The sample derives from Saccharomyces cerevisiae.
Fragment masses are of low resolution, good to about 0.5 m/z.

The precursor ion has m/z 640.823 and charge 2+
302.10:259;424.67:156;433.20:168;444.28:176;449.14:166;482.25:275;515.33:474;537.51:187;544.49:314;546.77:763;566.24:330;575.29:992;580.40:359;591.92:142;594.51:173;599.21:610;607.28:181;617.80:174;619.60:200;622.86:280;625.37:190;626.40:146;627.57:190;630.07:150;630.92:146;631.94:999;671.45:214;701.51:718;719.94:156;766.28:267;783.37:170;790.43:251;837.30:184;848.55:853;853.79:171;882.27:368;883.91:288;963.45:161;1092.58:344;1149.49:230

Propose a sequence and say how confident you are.
* (+229.16)-TLAWM(+15.99)DEGL (99%)

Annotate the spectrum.
y4 at 433.20 | y5 at 580.40 | y6 at 766.28 | y7 at 837.30 | b2 at 444.28 | b3 at 515.33 | b4 at 701.51 | b5 at 848.55 | b6 at 963.45 | b7 at 1092.58 | b8 at 1149.49 | precursor-H2O^2 at 631.94

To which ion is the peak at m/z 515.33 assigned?
m/z 515.33 corresponds to b3, i.e. the first 3 residues (TLA), charge 1+.

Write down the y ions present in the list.
y4, y5, y6 and y7.

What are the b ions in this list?
b2, b3, b4, b5, b6, b7 and b8.